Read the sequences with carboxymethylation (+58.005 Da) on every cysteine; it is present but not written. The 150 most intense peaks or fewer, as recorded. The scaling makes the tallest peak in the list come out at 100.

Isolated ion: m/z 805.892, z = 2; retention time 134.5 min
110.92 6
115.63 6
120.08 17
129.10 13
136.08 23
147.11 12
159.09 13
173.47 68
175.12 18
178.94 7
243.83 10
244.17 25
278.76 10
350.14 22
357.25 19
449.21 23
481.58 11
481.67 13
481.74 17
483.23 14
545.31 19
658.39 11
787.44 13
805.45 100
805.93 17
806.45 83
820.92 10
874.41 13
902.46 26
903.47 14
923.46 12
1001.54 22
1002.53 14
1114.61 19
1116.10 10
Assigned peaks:
175.12	y(1) +R
545.31	y(5)
658.39	y(6) +L
787.44	y(7) +E
902.46	y(8) +D
1001.54	y(9) +V
1114.61	y(10) +L
120.08	immonium F
1002.53	y(9) iso1
Proposed peptides:
1. CTSFLVDELGVVDR (99%)
Chemical formula: C69H111N17O25S
Calculated mass: 1609.7658 Da
Matched intensity: 22%
Bond coverage: 7 of 13
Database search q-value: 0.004
Protein's organism: Homo sapiens

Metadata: The sample derives from Homo sapiens. Conditions of this sample: material: immortalized podocytes, streptavidin pulldown; treatment: BioID bait Rac1; genotype: nucleotide-free mutant. Digestion enzyme: trypsin. Mass spectrometer used: Orbitrap Fusion.